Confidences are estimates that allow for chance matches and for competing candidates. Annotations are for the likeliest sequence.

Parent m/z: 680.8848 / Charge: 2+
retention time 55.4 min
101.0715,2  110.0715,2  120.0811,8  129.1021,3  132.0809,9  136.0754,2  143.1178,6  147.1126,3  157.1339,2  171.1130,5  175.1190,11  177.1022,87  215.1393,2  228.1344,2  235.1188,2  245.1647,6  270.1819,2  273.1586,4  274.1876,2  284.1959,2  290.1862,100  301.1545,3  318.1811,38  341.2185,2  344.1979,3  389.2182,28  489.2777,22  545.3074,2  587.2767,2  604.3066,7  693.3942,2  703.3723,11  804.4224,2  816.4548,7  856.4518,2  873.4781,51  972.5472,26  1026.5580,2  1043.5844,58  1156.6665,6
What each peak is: y1 at 175.1190 | y2 at 274.1876 | y4 at 489.2777 | y5 at 604.3066 | y6 at 703.3723 | y7 at 816.4548 | y8 at 873.4781 | y9 at 972.5472 | y10 at 1043.5844 | y11 at 1156.6665 | b2 at 318.1811 | b3 at 389.2182 | b5 at 545.3074 | y5-NH3 at 587.2767 | y8-NH3 at 856.4518 | y10-NH3 at 1026.5580 | a1 at 177.1022 | a2 at 290.1862 | internal-AV-CO at 143.1178 | internal-AV at 171.1130 | internal-AVG at 228.1344 | internal-VGL at 270.1819 | internal-LAV at 284.1959 | internal-LAVG at 341.2185 | immonium F at 120.0811
Assignment: [Carbamidomethyl]-FLAVGLVDNTVR - moderate
Precursor neutral mass: 1359.755 Da

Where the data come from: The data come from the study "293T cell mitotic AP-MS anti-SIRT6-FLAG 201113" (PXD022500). Taxonomy: Homo sapiens. The sample: strain: HEK293T; material: cells; treatment: paclitaxel (mitotic arrest); time: mitosis; medium: DMEM with 10% fetal bovine serum; extract: anti-FLAG immunoprecipitation, in-gel digest. The digesting enzyme was trypsin. MS instrument: Q Exactive HF | fragmentation: HCD.